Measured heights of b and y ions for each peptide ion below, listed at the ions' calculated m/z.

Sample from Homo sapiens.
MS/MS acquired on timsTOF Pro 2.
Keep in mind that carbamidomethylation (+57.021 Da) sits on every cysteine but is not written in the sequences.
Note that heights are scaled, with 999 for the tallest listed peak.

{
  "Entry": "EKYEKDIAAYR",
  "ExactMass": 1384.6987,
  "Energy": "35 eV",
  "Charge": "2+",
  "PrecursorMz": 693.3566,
  "msms": [[258.145, 179, "b2"], [409.219, 358, "y3"], [550.251, 552, "b4"], [593.341, 597, "y5"], [708.367, 999, "y6"], [836.462, 671, "y7"], [965.505, 149, "y8"], [1048.531, 939, "b9"], [1128.568, 164, "y9"]]
}

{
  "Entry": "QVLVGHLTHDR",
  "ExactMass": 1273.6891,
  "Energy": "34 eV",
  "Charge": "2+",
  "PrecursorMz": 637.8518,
  "msms": [[341.218, 902, "b3"], [528.253, 532, "y4"], [641.337, 177, "y5"], [778.395, 387, "y6"], [835.417, 999, "y7"], [934.485, 177, "y8"], [1047.569, 387, "y9"]]
}

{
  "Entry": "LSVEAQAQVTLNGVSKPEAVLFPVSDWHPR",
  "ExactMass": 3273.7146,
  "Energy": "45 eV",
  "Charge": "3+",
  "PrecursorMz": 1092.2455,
  "msms": [[300.192, 443, "b3"], [409.231, 77, "y3"], [497.249, 478, "y8^2+"], [500.271, 253, "b5"], [570.783, 274, "y9^2+"], [595.310, 492, "y4"], [628.330, 640, "b6"], [699.367, 999, "b7"], [712.378, 246, "y12^2+"], [797.369, 443, "y6"], [813.446, 70, "b16^2+"], [825.425, 84, "y14^2+"], [827.426, 155, "b8"], [889.473, 148, "y15^2+"], [896.437, 148, "y7"], [926.494, 232, "b9"], [932.989, 310, "y16^2+"], [962.013, 373, "b19^2+"], [982.523, 246, "y17^2+"], [993.490, 359, "y8"], [1011.034, 77, "y18^2+"], [1011.547, 84, "b20^2+"], [1027.542, 471, "b10"], [1068.055, 302, "y19^2+"], [1068.089, 457, "b21^2+"], [1124.597, 324, "y20^2+"], [1140.558, 98, "y9"], [1140.626, 450, "b11"], [1141.623, 274, "b22^2+"], [1175.121, 77, "y21^2+"], [1224.655, 746, "y22^2+"], [1253.643, 84, "y10"], [1288.685, 366, "y23^2+"], [1324.203, 457, "y24^2+"], [1388.232, 77, "y25^2+"], [1423.748, 70, "y12"], [1488.272, 401, "y27^2+"], [1502.282, 338, "b28^2+"], [1649.844, 422, "y14"]]
}

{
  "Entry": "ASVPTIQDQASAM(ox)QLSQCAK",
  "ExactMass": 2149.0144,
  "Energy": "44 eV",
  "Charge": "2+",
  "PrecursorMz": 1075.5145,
  "msms": [[456.245, 166, "b5"], [569.329, 416, "b6"], [593.271, 533, "y5"], [706.355, 166, "y6"], [812.415, 166, "b8"], [834.414, 350, "y7"], [981.449, 549, "y8"], [1011.511, 999, "b10"], [1052.486, 766, "y9"], [1139.518, 400, "y10"], [1169.580, 500, "b12"], [1210.555, 416, "y11"], [1316.615, 433, "b13"], [1338.614, 183, "y12"], [1444.674, 666, "b14"], [1453.641, 166, "y13"], [1557.758, 533, "b15"], [1581.700, 200, "y14"], [1694.784, 166, "y15"]]
}

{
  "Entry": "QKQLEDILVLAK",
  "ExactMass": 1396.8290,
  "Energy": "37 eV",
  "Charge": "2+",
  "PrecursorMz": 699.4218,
  "msms": [[257.161, 886, "b2"], [331.234, 435, "y3"], [385.219, 387, "b3"], [430.302, 403, "y4"], [498.303, 999, "b4"], [543.386, 644, "y5"], [656.471, 451, "y6"], [771.497, 886, "y7"], [900.540, 387, "y8"], [968.541, 612, "b8"], [1013.624, 177, "y9"], [1067.609, 451, "b9"], [1141.683, 886, "y10"], [1251.731, 822, "b11"], [1269.778, 370, "y11"]]
}

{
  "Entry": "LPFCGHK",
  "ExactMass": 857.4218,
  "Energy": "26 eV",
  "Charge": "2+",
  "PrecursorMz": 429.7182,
  "msms": [[284.172, 780, "y2"], [341.193, 999, "y3"], [501.224, 952, "y4"], [575.265, 734, "b5"], [648.292, 843, "y5"], [712.324, 609, "b6"], [745.345, 749, "y6"]]
}